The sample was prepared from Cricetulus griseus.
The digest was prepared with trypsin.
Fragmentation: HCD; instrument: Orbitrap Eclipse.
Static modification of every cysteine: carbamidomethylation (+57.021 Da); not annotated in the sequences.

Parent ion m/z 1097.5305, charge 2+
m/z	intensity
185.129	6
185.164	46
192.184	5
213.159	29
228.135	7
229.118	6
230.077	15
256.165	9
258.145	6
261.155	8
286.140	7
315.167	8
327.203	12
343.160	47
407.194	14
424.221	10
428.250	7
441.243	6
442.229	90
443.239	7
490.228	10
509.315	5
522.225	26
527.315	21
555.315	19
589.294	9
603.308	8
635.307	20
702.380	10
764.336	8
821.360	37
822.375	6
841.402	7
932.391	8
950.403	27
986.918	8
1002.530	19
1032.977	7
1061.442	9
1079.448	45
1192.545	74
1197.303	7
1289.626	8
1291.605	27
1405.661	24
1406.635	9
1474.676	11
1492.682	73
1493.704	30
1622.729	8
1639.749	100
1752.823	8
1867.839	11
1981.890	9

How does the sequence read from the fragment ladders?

The 2+ precursor at m/z 1097.5305 corresponds to a neutral mass of 2193.046 Da.

From the C-terminus, the y series, with water plus one proton (19.018) as its origin:
y(n) 407.194: +388.176 = a gap, not read here
y(n) 522.225: +115.031 = D
y(n) 635.307: +113.082 = L/I
y(n) 764.336: +129.029 = E
y(n) 821.360: +57.024 = G
y(n) 950.403: +129.043 = E
y(n) 1079.448: +129.045 = E
y(n) 1192.545: +113.097 = L/I
y(n) 1291.605: +99.060 = V
y(n) 1405.661: +114.056 = N
y(n) 1492.682: +87.021 = S
y(n) 1639.749: +147.067 = F
y(n) 1752.823: +113.074 = L/I
y(n) 1867.839: +115.016 = D
y(n) 1981.890: +114.051 = N
Gap between the last y ion and the whole peptide (MH+): 212.16 = perhaps L/I + V (order unknown)

From a start of one proton (1.007), the b ions read from the N-terminal end:
b2 213.159: +212.152 = perhaps L/I + V (order unknown)
b3 327.203: +114.044 = N
b4 442.229: +115.026 = D
b5 555.315: +113.086 = L/I
b6 702.380: +147.065 = F
b(n) 1002.530: +300.150 = a gap, not read here

Result: [gap 212.152]NDLFSNVLEEGELD[gap 388.176], incomplete where a mass is shown. Mass does not tell L from I, so L stands for either.

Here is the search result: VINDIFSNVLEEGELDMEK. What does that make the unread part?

VI accounts for the 212.152 gap (calc. 212.152).
MEK accounts for the 388.176 gap (calc. 388.178).
Total: 2193.051 Da calculated, 2193.046 Da from the precursor.

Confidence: 99%
Explained peaks:
m/z 1639.749: y14
m/z 442.229: b4
m/z 1192.545: y10
m/z 1492.682: y13
m/z 343.160: int. IND
m/z 185.164: a2
m/z 1079.448: y9
m/z 821.360: y7
m/z 213.159: b2
m/z 1291.605: y11
m/z 950.403: y8
m/z 522.225: y4
m/z 1405.661: y12
m/z 527.315: a5
m/z 635.307: y5
m/z 555.315: b5
m/z 1002.530: b9
m/z 230.077: int. ND
m/z 407.194: y3
m/z 327.203: b3
m/z 1867.839: y16
m/z 1474.676: y13-18
m/z 490.228: int. NDIF
m/z 424.221: b4-18
m/z 702.380: b6
m/z 1061.442: y9-18
m/z 1981.890: y17
m/z 1752.823: y15
m/z 764.336: y6
m/z 1622.729: y14-17
m/z 932.391: y8-18
m/z 228.135: int. IN
m/z 229.118: int. DI
m/z 258.145: y2-18